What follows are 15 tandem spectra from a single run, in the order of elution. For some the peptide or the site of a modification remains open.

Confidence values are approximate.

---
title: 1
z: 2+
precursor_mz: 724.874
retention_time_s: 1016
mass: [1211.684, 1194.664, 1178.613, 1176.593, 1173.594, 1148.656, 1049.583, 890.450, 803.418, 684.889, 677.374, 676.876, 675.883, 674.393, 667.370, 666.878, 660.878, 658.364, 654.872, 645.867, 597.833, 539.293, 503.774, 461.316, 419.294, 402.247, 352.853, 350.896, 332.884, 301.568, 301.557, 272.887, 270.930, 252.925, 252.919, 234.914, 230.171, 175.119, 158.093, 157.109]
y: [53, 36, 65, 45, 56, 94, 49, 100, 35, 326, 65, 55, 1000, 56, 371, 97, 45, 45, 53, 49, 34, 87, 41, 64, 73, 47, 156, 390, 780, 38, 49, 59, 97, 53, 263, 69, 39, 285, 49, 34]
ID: [TMTpro]-RSGS[Phospho]FQGAVR - fairly high; else [TMTpro]-RS[Phospho]GSFQGAVR - very low
PTMs: a TMTpro tag on the N-terminus and phosphorylation on S4
Monoisotopic mass: 1447.7258 Da
Bonds covered: 4 of 9
Observed mass: 1447.733 Da
Residues the ladder does not order: S2-S4, F5-Q6, G7-V9
Interpreted peaks for the leading candidate:
ion	m/z
y1-H2O	157.109
y1-NH3	158.093
y1	175.119
y4	402.247
b1	461.316
b7-H3PO4++	503.774
b8-H3PO4++	539.293
b4-H3PO4	674.393
parent-H3PO4++	675.883
y6	677.374
y8-H3PO4	803.418
y9-H3PO4	890.450

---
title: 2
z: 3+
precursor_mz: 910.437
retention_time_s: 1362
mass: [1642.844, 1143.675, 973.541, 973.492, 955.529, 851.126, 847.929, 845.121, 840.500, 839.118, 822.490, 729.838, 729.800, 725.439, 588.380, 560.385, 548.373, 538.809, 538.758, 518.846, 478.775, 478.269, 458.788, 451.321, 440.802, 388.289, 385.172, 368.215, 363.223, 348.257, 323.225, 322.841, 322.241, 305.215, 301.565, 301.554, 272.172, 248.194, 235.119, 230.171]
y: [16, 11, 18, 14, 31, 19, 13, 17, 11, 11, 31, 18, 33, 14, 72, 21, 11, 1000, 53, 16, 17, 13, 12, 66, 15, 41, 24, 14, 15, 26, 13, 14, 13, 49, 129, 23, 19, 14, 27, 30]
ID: [TMTpro]-VRPNS[Phospho]DLSNSTGQS[Phospho]PHHK[TMTpro] - very low; else [TMTpro]-VRPNSDLSNS[Phospho]TGQS[Phospho]PHHK[TMTpro] - very low; else [TMTpro]-VRPNSDLSNST[Phospho]GQS[Phospho]PHHK[TMTpro] - very low; else [TMTpro]-VRPNSDLS[Phospho]NSTGQS[Phospho]PHHK[TMTpro] - very low
Observed mass: 2728.289 Da
Interpreted peaks for the leading candidate:
ion	m/z
internal-PH	235.119
cleaved tag	305.215
y3++	363.223
y1	451.321
b6-H3PO4++	478.269
b2	560.385
y2	588.380
y3	725.439
y10-H2O++	729.838
y4	822.490
b5-H3PO4	840.500
b6-H3PO4	955.529
b13-H3PO4	1642.844

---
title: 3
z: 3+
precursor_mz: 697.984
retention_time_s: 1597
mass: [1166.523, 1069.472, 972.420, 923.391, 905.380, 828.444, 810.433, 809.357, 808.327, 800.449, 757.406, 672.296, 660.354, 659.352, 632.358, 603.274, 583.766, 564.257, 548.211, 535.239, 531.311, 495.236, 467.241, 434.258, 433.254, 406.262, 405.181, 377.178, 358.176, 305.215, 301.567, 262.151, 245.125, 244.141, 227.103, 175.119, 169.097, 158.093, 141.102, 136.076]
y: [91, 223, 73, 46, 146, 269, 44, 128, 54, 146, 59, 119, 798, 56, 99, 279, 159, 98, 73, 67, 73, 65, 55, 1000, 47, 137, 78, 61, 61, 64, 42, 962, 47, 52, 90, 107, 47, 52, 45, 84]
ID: [TMTpro]-EPEPAPPYHS[Phospho]PEDSR - high
PTMs: a TMTpro tag on the N-terminus and phosphorylation on S10
Monoisotopic mass: 2090.9271 Da
Bonds covered: 9 of 14
Observed mass: 2090.930 Da
Residues the ladder does not order: P6-S10, P11-E12
Interpreted peaks:
ion	m/z
immonium Y	136.076
internal-PA-CO	141.102
y1-NH3	158.093
internal-PA	169.097
y1	175.119
internal-PE	227.103
y2-H2O	244.141
y2-NH3	245.125
y2	262.151
cleaved tag	305.215
internal-PPY	358.176
y3	377.178
y7-H3PO4++	405.181
a1	406.262
b1	434.258
internal-PPYH	495.236
b2	531.311
y9-H3PO4++	535.239
y10-H3PO4++	583.766
y5	603.274
a3	632.358
b3	660.354
y6-H3PO4	672.296
b4	757.406
a5	800.449
y7-H3PO4	809.357
b5-H2O	810.433
b5	828.444
y8-H3PO4	972.420
y9-H3PO4	1069.472
y10-H3PO4	1166.523

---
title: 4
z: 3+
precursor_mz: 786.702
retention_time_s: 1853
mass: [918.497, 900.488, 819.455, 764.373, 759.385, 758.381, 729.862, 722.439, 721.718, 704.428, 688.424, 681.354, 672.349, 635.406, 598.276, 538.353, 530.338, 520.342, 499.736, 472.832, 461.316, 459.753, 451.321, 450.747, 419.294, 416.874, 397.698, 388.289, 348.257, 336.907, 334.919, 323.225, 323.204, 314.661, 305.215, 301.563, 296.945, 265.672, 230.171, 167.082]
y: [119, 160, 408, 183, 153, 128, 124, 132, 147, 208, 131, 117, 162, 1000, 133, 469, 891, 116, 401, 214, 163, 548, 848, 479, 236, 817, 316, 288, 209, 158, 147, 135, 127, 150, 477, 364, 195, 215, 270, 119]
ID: [TMTpro]-RS[Phospho]PSADQSLDDS[Phospho]PSK[TMTpro] - fairly high
PTMs: a TMTpro tag on the N-terminus, phosphorylation on S2, phosphorylation on S12 and a TMTpro tag on K15
Monoisotopic mass: 2357.0798 Da
Bonds covered: 6 of 14
Observed mass: 2357.084 Da
Residues the ladder does not order: P3-D6, Q7-S12
Interpreted peaks:
ion	m/z
b2-H3PO4++	265.672
cleaved tag	305.215
b2++	314.661
b4-H2O++	397.698
b6-H3PO4++	450.747
y1	451.321
b1	461.316
b6++	499.736
y2-H2O	520.342
b2-H3PO4	530.338
y2	538.353
b8-H2O++	598.276
y3	635.406
b10-H3PO4++	672.349
y4-H3PO4	704.428
b11-H3PO4++	729.862
y5-H3PO4	819.455
b6-H3PO4	900.488

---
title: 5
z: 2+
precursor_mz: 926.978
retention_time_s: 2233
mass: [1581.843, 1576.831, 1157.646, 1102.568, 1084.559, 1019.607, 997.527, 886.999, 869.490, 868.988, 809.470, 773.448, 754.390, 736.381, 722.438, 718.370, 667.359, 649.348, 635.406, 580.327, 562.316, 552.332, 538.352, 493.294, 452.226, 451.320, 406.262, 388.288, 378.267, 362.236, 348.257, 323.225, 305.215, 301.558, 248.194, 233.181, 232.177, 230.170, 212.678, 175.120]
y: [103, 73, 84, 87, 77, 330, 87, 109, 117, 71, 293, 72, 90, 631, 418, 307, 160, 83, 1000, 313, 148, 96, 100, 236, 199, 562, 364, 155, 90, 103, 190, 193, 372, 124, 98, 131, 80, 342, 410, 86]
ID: [TMTpro]-TSSSS[Phospho]PLSSPSK[TMTpro] - fairly high
PTMs: a TMTpro tag on the N-terminus, phosphorylation on S5 and a TMTpro tag on K12
Monoisotopic mass: 1851.9476 Da
Bonds covered: 10 of 11
Observed mass: 1851.941 Da
Residues the ladder does not order: P6-L7
Interpreted peaks:
ion	m/z
cleaved tag	305.215
a1	378.267
b1	406.262
y1	451.320
b2	493.294
y2	538.352
a3	552.332
b3-H2O	562.316
b3	580.327
y3	635.406
b4-H2O	649.348
b4	667.359
y4	722.438
b5-H3PO4	736.381
y5	809.470
y7	1019.607

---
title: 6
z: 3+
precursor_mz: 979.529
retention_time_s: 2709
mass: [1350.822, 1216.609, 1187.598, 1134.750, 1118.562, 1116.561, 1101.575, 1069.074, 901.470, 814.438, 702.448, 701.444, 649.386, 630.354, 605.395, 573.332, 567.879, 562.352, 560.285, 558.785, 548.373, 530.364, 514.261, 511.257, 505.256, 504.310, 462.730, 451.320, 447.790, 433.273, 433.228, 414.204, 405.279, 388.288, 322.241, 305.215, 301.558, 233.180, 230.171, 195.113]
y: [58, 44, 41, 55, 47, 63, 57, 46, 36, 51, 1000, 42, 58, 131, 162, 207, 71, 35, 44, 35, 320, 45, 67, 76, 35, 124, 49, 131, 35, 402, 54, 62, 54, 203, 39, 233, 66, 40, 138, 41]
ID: [TMTpro]-QAS[Phospho]GPSSSGAATTVSEK[TMTpro]PGPK[TMTpro] - fairly high
PTMs: a TMTpro tag on the N-terminus, phosphorylation on S3, a TMTpro tag on K17 and a TMTpro tag on K21
Monoisotopic mass: 2935.5474 Da
Bonds covered: 8 of 20
Observed mass: 2935.565 Da
Residues the ladder does not order: S3-V14, S15-E16
Interpreted peaks:
ion	m/z
cleaved tag	305.215
a1	405.279
b1	433.273
y1	451.320
b2	504.310
y2-H2O	530.364
y2	548.373
internal-EK[TMTpro]	562.352
y5++	567.879
b3-H3PO4	573.332
y3	605.395
b4-H3PO4	630.354
internal-SEK[TMTpro]	649.386
y4	702.448
b6-H3PO4	814.438
b7-H3PO4	901.470
b17-H3PO4++	1069.074
b10-H3PO4	1116.561
y5	1134.750
b11-H3PO4	1187.598
y7	1350.822

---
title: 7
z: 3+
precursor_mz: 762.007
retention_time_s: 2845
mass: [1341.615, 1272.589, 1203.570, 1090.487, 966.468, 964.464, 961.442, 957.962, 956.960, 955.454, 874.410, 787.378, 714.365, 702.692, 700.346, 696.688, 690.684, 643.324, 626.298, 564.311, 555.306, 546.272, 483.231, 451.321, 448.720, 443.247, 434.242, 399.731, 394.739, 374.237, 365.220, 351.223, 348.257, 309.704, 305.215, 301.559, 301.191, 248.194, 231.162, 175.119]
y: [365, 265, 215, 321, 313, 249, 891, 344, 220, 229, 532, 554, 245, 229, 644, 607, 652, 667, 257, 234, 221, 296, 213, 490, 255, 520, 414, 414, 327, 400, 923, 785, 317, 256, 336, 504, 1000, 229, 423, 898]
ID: [+304.2071]-RAS[+79.9663]QS[+79.9663]SLESSSGPPC[+58.0055]IR - medium; else [+304.2071]-RAS[+79.9663]QSS[+79.9663]LESSSGPPC[+58.0055]IR - very low
Observed mass: 2282.999 Da
Interpreted peaks for the leading candidate:
ion	m/z
y1	175.119
b1++	231.162
b3-H3PO4++	301.191
cleaved tag	305.215
b4-H3PO4++	365.220
b5-H3PO4++	448.720
y4	546.272
y5-NH3	626.298
y5	643.324
y6	700.346
y7	787.378
y8	874.410
y9	961.442
y10	1090.487
y11	1203.570
y12-H2O	1272.589

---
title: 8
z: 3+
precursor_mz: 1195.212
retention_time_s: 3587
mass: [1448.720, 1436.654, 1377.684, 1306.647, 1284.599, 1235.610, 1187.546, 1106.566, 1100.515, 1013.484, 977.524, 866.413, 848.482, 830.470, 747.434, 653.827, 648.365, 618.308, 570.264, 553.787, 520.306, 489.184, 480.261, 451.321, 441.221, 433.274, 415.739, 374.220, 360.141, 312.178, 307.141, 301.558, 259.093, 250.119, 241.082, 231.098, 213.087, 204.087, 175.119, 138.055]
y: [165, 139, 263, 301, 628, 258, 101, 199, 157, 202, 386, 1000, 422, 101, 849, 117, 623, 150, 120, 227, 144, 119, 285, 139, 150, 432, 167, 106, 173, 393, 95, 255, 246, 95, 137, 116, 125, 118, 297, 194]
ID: [TMTpro]-QSQVTEEEAAAAQTEGPST[Phospho]PSSFPAQEEHR - medium; else [TMTpro]-QSQVTEEEAAAAQTEGPS[Phospho]TPSSFPAQEEHR - very low; else [TMTpro]-QSQVTEEEAAAAQT[Phospho]EGPSTPSSFPAQEEHR - very low
Observed mass: 3582.614 Da
Interpreted peaks for the leading candidate:
ion	m/z
y1	175.119
internal-TE-H2O	213.087
internal-TE	231.098
internal-EE-H2O	241.082
internal-EE	259.093
y2	312.178
internal-TEE	360.141
b1	433.274
y3	441.221
internal-TEEE	489.184
b2	520.306
y4	570.264
b3	648.365
b4	747.434
b5-H2O	830.470
b5	848.482
y7	866.413
b6	977.524
y8	1013.484
y9	1100.515
b7	1106.566
y10	1187.546
b8	1235.610
y11	1284.599
b9	1306.647
b10	1377.684
b11	1448.720

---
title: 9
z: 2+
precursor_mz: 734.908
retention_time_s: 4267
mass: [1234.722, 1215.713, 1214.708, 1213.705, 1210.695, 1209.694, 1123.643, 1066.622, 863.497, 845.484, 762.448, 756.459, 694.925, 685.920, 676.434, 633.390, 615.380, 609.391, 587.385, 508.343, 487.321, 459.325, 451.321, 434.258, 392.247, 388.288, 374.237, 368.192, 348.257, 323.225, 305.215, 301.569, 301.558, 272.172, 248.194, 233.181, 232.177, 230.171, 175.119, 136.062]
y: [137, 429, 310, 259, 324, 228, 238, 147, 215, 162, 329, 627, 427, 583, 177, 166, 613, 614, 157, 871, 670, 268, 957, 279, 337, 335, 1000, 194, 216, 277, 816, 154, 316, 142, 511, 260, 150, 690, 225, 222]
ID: [TMTpro]-S[Phospho]LQFTGK[TMTpro] - fairly high
PTMs: a TMTpro tag on the N-terminus, phosphorylation on S1 and a TMTpro tag on K7
Monoisotopic mass: 1467.7984 Da
Bonds covered: 4 of 6
Observed mass: 1467.801 Da
Residues the ladder does not order: S1-Q3
Interpreted peaks:
ion	m/z
cleaved tag	305.215
y1	451.321
b2-H3PO4	487.321
y2	508.343
y3	609.391
b3-H3PO4	615.380
parent-H3PO4++	685.920
y4	756.459
b4-H3PO4	762.448
b5-H3PO4	863.497

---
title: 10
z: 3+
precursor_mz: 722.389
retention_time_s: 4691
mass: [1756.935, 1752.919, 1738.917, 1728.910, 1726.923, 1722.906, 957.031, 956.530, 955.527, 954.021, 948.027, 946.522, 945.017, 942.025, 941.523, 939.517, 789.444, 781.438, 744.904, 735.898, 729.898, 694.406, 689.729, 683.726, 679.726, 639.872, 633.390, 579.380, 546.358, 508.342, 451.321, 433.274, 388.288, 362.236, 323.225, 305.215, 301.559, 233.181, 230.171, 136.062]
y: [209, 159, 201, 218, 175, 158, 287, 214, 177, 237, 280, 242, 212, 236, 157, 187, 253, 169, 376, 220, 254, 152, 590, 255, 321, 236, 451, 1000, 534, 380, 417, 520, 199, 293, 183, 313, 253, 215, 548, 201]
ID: [TMTpro]-GALSSS[Phospho]LRDLSDAGK[TMTpro] - medium; else [TMTpro]-GALSS[Phospho]SLRDLSDAGK[TMTpro] - very low
Observed mass: 2164.145 Da
Interpreted peaks for the leading candidate:
ion	m/z
cleaved tag	305.215
b1	362.236
b2	433.274
y1	451.321
y2	508.342
b3	546.358
y3	579.380
b4	633.390
y9++	639.872
parent-H3PO4+++	689.729
y4	694.406
b12-H3PO4++	744.904
y5	781.438
b6-H3PO4	789.444

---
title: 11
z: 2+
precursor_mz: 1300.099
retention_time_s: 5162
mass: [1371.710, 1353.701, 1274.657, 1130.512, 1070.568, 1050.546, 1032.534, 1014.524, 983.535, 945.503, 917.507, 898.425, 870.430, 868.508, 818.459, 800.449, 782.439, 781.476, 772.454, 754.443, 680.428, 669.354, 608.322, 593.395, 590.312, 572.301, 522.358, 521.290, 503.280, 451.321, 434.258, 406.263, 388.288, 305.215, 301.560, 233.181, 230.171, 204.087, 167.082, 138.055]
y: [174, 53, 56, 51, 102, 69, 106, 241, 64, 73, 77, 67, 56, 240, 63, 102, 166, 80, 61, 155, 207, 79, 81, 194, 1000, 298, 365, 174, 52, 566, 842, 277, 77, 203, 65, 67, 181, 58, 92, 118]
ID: [TMTpro]-ESSPLY[Phospho]S[Phospho]PGFSDSTSAAK[TMTpro] - low; else [TMTpro]-ESS[Phospho]PLYS[Phospho]PGFSDSTSAAK[TMTpro] - low
Observed mass: 2598.183 Da
Interpreted peaks for the leading candidate:
ion	m/z
cleaved tag	305.215
a1	406.263
b1	434.258
y1	451.321
b2-H2O	503.280
b2	521.290
y2	522.358
b3-H2O	590.312
y3	593.395
b3	608.322
y4	680.428
y5	781.476
b5-H2O	800.449
b5	818.459
y6	868.508
y7	983.535
y8	1070.568
b7-H3PO4	1130.512
y10	1274.657
y11-H2O	1353.701
y11	1371.710

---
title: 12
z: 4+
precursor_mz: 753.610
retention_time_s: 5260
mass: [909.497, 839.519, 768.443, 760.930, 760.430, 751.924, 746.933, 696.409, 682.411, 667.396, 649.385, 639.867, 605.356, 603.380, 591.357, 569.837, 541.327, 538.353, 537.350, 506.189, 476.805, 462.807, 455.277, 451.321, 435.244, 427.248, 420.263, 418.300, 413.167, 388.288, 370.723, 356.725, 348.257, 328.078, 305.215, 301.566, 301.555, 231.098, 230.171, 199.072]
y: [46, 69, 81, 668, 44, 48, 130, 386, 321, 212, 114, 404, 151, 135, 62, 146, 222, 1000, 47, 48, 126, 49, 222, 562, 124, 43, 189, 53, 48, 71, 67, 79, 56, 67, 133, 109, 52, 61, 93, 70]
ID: [TMTpro]-RQLHIEGAS[Phospho]LELS[Phospho]DDDTESK[TMTpro] - high
PTMs: a TMTpro tag on the N-terminus, phosphorylation on S9, phosphorylation on S13 and a TMTpro tag on K20
Monoisotopic mass: 3010.4183 Da
Bonds covered: 9 of 19
Observed mass: 3010.411 Da
Residues the ladder does not order: R1-H4, S9-D16
Interpreted peaks:
ion	m/z
internal-TE	231.098
cleaved tag	305.215
b4++	420.263
y1	451.321
b5++	476.805
y2	538.353
b6++	541.327
b7++	569.837
b8++	605.356
b9-H3PO4++	639.867
y3-H2O	649.385
y3	667.396
b10-H3PO4++	696.409
b11-H3PO4++	760.930
y4	768.443
b4	839.519

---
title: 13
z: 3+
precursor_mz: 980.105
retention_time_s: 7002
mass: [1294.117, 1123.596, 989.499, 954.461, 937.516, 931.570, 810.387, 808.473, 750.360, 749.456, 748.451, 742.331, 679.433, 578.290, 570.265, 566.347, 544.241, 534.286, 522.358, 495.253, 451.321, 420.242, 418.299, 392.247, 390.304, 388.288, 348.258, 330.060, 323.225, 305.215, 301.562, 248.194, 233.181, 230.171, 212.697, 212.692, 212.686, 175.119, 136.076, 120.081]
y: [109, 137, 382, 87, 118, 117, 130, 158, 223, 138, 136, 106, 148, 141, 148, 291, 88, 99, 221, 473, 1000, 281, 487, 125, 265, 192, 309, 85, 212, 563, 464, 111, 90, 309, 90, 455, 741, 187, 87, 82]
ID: [TMTpro]-DNSERT[Phospho]PSFTS[Phospho]EWEEIDK[TMTpro] - low; else [TMTpro]-DNSERT[Phospho]PS[Phospho]FTSEWEEIDK[TMTpro] - very low; else [TMTpro]-DNSERT[Phospho]PSFT[Phospho]SEWEEIDK[TMTpro] - very low
Observed mass: 2937.293 Da
Interpreted peaks for the leading candidate:
ion	m/z
immonium F	120.081
cleaved tag	305.215
a1	392.247
b1	420.242
y1	451.321
b6-H3PO4++	495.253
b2	534.286
b6++	544.241
y2	566.347
y3	679.433
b4	750.360
y4	808.473
y5	937.516
b6-H3PO4	989.499
y6	1123.596

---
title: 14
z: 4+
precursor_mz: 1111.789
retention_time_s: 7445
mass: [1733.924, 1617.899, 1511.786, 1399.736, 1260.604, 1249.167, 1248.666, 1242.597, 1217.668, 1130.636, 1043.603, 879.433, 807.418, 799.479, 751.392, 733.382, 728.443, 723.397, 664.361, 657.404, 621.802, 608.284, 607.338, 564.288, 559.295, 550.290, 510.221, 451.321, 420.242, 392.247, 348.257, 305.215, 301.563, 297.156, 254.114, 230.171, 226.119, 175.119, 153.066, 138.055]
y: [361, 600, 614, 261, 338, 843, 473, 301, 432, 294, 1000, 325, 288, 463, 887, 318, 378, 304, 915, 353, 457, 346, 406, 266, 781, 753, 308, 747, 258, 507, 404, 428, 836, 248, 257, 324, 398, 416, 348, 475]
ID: [TMTpro]-SSQGSS[Phospho]M[Oxidation]EIDPQATEPGQLRPDDSLTVSSPFAAAIAGAVR - fairly high; else [TMTpro]-SSQGS[Phospho]SM[Oxidation]EIDPQATEPGQLRPDDSLTVSSPFAAAIAGAVR - very low
PTMs: a TMTpro tag on the N-terminus, phosphorylation on S6 and oxidation on M7
Monoisotopic mass: 4443.1226 Da
Bonds covered: 14 of 39
Observed mass: 4443.127 Da
Residues the ladder does not order: S2-Q3, S6-D10, P11-E15, P16-D23, S24-V27, P30-F31, A34-V39
Interpreted peaks for the leading candidate:
ion	m/z
y1	175.119
internal-PQ	226.119
internal-PQA	297.156
cleaved tag	305.215
b1	392.247
b3	607.338
y7	657.404
b4	664.361
a5	723.397
y8	728.443
b5-H2O	733.382
b5	751.392
y9	799.479
y11	1043.603
y12	1130.636
y13	1217.668
y25++	1248.666
y25++ isotope	1249.167
y30++	1511.786
y17	1617.899

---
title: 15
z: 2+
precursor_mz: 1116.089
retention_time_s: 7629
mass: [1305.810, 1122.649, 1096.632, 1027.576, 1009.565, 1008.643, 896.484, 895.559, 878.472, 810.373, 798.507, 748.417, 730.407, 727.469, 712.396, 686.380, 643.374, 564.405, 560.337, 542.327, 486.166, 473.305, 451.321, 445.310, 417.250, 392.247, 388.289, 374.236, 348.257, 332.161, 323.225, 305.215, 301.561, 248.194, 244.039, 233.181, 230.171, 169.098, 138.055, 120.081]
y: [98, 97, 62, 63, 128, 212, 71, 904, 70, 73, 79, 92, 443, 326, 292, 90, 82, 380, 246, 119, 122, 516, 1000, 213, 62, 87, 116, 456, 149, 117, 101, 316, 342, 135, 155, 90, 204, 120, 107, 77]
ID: [TMTpro]-S[Phospho]VSTS[Phospho]PSILPAYLK[TMTpro] - low; else [TMTpro]-SVS[Phospho]TS[Phospho]PSILPAYLK[TMTpro] - very low; else [TMTpro]-S[Phospho]VSTSPS[Phospho]ILPAYLK[TMTpro] - very low; else [TMTpro]-S[Phospho]VST[Phospho]SPSILPAYLK[TMTpro] - very low
Observed mass: 2230.163 Da
Interpreted peaks for the leading candidate:
ion	m/z
internal-PA	169.098
cleaved tag	305.215
internal-PAY	332.161
y1	451.321
b2-H3PO4	473.305
b3-H3PO4	560.337
y2	564.405
y3	727.469
y4	798.507
y5	895.559
y6	1008.643
y9	1305.810

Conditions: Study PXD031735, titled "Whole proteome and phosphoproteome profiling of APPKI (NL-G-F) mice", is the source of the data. Biological source: Mus musculus. Sample conditions: material: brain. Cleaved with trypsin. For these measurements the instrument was Q Exactive HF and fragmentation was done by HCD.